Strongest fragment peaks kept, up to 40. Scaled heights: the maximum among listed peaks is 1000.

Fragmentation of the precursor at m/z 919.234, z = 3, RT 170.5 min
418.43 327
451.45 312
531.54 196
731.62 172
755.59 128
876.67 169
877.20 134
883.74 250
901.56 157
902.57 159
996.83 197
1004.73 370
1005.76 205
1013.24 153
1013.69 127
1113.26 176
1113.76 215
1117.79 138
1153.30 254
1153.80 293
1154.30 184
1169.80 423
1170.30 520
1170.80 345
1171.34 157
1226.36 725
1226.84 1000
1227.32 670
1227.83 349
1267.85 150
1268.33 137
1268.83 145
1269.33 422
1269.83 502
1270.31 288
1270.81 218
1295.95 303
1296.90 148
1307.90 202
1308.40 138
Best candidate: (itraq8)-ILSISADIETIGEILK(itraq8)K(itraq8)
Est. probability: 0.99
Mods: an iTRAQ 8-plex tag on the N-terminus, an iTRAQ 8-plex tag on K16 and an iTRAQ 8-plex tag on K17 | Intensity explained: 35% | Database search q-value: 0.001 | Neutral mass: 2754.680 Da | Stretches of unproven order: S3-I4, S5-D7, T10-I11, G12-I14
Fragment assignments: b1+ 418.43, y1+ 451.45, b2+ 531.54, b4+ 731.62, y8++ 755.59, y10++ 876.67, y2+ 883.74, y3+ 996.83, b7+ 1004.73, b7+ M+1 1005.76, y13++ 1013.24, y15++ 1113.26, b8+ 1117.79, b16++ 1153.30, y16++ 1169.80, y6+ 1295.95, y6+ M+1 1296.90

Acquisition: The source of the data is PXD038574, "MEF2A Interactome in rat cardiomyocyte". Sample origin: Rattus norvegicus. Enzymatic digestion was performed using trypsin. Tandem mass spectra were obtained on Orbitrap Fusion by means of CID fragmentation. Fragment masses are of low resolution, good to about 0.5 m/z.